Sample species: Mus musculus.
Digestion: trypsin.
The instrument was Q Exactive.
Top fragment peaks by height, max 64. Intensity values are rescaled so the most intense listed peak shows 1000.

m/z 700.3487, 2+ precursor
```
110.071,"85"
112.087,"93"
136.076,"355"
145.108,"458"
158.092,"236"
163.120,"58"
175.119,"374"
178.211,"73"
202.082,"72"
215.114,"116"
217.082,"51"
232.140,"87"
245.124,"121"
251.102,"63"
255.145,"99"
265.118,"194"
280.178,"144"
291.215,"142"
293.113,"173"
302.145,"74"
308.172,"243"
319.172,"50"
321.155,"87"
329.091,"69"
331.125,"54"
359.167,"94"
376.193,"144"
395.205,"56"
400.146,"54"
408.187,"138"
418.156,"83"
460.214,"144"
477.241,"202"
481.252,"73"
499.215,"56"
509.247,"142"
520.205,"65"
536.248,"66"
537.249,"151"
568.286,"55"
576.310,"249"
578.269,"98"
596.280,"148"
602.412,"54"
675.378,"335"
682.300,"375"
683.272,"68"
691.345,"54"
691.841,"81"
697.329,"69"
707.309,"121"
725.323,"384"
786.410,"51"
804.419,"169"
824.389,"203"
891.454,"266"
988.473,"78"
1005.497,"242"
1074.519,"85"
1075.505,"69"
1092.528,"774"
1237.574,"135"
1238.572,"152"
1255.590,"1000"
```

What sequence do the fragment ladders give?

The 2+ precursor ion, m/z 700.3487, has neutral mass 1398.683 Da.

y ions in order from the C-terminus, measured from water plus a proton (19.018):
y1 175.119: +156.101 = R
y2 232.140: +57.021 = G
y3 319.172: +87.032 = S
y4 376.193: +57.021 = G
y5 477.241: +101.048 = T
y6 576.310: +99.069 = V
y7 675.378: +99.068 = V
y8 804.419: +129.041 = E
y9 891.454: +87.035 = S
y10 1005.497: +114.043 = N
y11 1092.528: +87.031 = S
Subtracting the last y ion from MH+: 307.16 = Y with the terminal +144.10

b series, reading in from the N-terminus, initial value a proton (1.007):
b1 308.172: +307.165 = Y with the terminal +144.10
b2 395.205: +87.033 = S
b3 509.247: +114.042 = N
b4 596.280: +87.033 = S
b5 725.323: +129.043 = E
b6 824.389: +99.066 = V

[iTRAQ4plex]-YSNSEVVTGSGR matches; calculated mass 1398.686 Da.

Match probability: 0.99
Interpreted peaks: 112.087 = imm. R-NH3; 136.076 = imm. Y; 145.108 = intact tag; 158.092 = y1-NH3; 175.119 = y1; 202.082 = SN internal; 215.114 = y2-NH3; 217.082 = SE internal; 232.140 = y2; 280.178 = a1; 302.145 = y3-NH3; 308.172 = b1; 319.172 = y3; 331.125 = NSE internal; 359.167 = y4-NH3; 376.193 = y4; 395.205 = b2; 418.156 = SNSE internal; 460.214 = y5-NH3; 477.241 = y5; 481.252 = a3; 509.247 = b3; 568.286 = a4; 576.310 = y6; 578.269 = b4-H2O; 596.280 = b4; 675.378 = y7; 691.345 = p-H2O 2+; 691.841 = p-NH3 2+; 697.329 = a5; 707.309 = b5-H2O; 725.323 = b5; 786.410 = y8-H2O; 804.419 = y8; 824.389 = b6; 891.454 = y9; 988.473 = y10-NH3; 1005.497 = y10; 1074.519 = y11-H2O; 1075.505 = y11-NH3; 1092.528 = y11